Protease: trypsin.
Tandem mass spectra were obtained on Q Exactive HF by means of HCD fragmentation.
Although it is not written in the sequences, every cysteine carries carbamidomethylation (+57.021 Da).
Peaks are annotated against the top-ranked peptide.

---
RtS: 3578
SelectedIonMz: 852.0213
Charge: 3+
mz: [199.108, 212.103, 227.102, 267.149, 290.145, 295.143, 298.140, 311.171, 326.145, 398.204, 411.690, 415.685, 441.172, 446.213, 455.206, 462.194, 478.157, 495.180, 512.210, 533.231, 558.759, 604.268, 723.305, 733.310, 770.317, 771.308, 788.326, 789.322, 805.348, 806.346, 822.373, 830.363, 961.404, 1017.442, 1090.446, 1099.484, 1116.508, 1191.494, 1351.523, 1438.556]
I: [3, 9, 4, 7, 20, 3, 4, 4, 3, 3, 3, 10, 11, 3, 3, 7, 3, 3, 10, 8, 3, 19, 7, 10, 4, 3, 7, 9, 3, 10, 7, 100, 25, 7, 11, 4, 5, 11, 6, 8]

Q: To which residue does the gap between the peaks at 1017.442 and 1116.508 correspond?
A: The gap amounts to 99.066; the matching residue is valine (V) at residue mass 99.068.

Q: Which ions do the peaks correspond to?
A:
- 199.108: internal PE-CO
- 212.103: internal PN
- 227.102: internal PE
- 267.149: a2+
- 290.145: y2+
- 295.143: b2+
- 298.140: internal PEA
- 311.171: internal PNV
- 326.145: internal PNN
- 398.204: internal PNVS
- 415.685: y8++
- 441.172: internal PNND
- 462.194: y4+
- 478.157: internal SCTE
- 512.210: internal PNNDA
- 533.231: y5+
- 604.268: y6+
- 733.310: y7+
- 789.322: b7-NH3+
- 806.346: b7+
- 830.363: y8+
- 961.404: y9+
- 1017.442: b9+
- 1090.446: y10+
- 1099.484: b10-NH3+
- 1116.508: b10+
- 1191.494: y11+
- 1351.523: y12+
- 1438.556: y13+

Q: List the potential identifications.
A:
1. FFPNNDAPNVSCTEMPEAAGDDR	very strong, 99%

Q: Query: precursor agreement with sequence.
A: Expected m/z 852.0252; deviation -4.5 ppm.

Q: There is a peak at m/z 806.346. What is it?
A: The ion b7+ gives the peak at m/z 806.346; it corresponds to the first 7 residues (FFPNNDA), charge 1+.